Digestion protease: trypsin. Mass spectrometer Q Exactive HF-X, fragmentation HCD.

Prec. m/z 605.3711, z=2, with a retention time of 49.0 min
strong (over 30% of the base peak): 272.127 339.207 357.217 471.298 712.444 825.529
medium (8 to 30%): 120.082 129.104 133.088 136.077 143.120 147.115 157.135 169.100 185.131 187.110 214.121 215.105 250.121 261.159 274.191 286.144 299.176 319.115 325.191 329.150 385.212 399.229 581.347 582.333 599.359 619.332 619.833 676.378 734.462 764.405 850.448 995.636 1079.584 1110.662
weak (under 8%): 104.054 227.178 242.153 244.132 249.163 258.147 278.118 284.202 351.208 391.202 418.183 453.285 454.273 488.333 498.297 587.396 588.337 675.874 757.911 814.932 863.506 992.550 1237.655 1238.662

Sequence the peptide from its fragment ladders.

Precursor m/z = 605.3711, charge = 2+, neutral mass = 1208.728 Da.

y ladder from the C-terminus, baseline water + proton = 19.018:
y1 147.115: +128.097 = K
y2 261.159: +114.044 = N
y4 471.298: +210.139 = a mass that would fit L/I + P
y5 599.359: +128.061 = Q
y6 712.444: +113.085 = L/I
y7 825.529: +113.085 = L/I
y9 995.636: +170.107 = a mass that would fit A + V, or G + L/I
y10 1110.662: +115.026 = D
Last y ion to whole peptide (MH+): 99.07 = V

The b-ion series, read from the N-terminus, with a start of 1.007 (one proton):
b2 215.105: +214.098 = a mass that would fit D + V
b3 272.127: +57.022 = G
b4 385.212: +113.085 = L/I
b5 498.297: +113.085 = L/I

From these steps alone: VDGLLLQ{210.139}NK. Any L could be I.

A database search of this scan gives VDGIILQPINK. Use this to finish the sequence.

- PI: calculated 210.137, observed 210.139
The whole peptide comes to 1208.713 Da, against 1208.728 measured.

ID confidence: high, 99%
Ion assignments: 129.104 is y1-H2O; 147.115 is y1; 187.110 is a2; 215.105 is b2; 227.178 is int II; 242.153 is int LQ; 244.132 is a3; 261.159 is y2; 272.127 is b3; 284.202 is int GII; 286.144 is int DGI; 325.191 is int PIN; 339.207 is int LQP; 357.217 is y3-NH3; 385.212 is b4; 399.229 is int DGII; 453.285 is y4-H2O; 454.273 is y4-NH3; 471.298 is y4; 498.297 is b5; 582.333 is y5-NH3; 599.359 is y5; 712.444 is y6; 825.529 is y7; 995.636 is y9; 1110.662 is y10